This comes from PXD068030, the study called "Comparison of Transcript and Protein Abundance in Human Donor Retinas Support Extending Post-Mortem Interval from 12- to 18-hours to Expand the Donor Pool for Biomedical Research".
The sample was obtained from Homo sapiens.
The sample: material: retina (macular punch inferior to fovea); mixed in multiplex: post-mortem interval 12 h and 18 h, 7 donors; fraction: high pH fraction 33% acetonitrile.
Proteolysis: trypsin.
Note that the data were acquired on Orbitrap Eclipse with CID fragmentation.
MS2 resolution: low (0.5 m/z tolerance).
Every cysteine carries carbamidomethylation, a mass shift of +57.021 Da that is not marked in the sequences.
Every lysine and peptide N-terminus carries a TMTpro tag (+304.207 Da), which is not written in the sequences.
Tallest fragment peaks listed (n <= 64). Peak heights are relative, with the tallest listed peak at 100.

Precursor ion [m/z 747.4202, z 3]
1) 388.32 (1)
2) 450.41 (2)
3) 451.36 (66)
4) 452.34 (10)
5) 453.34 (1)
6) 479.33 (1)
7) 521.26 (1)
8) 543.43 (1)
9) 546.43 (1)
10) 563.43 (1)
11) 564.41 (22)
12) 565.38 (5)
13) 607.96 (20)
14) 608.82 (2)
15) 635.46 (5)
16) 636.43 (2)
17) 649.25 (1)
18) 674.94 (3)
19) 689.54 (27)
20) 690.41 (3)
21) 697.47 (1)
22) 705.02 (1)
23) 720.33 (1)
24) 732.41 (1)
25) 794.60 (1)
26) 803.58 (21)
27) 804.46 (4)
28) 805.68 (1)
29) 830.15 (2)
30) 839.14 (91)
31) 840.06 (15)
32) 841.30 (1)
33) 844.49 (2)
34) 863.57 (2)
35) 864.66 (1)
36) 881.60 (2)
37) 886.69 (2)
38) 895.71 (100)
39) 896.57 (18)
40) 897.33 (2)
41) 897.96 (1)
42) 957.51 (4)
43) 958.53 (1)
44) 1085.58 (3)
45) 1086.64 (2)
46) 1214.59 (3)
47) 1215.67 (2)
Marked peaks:
451.36  y1
564.41  y2
635.46  y3
957.51  b5
1085.58  b6
1214.59  b7
607.96  b7^2
689.54  b8^2
803.58  b10^2
839.14  b11^2
895.71  b12^2
452.34  y1+i
565.38  y2+i
636.43  y3+i
958.53  b5+i
1086.64  b6+i
1215.67  b7+i
Candidates:
- TYQFLQEYLDAIK, high, 99%
Modified residues: only the fixed ones
Chemical formula: C93[13C]14H164N18[15N]4O29
Error: +0.1 ppm
Share of listed intensity explained: 83%
Bond coverage: 7 of 12
Source protein: Serpin B4 (SERPINB4, P48594)
Protein positions: 112-124
Precursor neutral mass: 2239.239 Da
Order taken from the database: T1-L5, L9-D10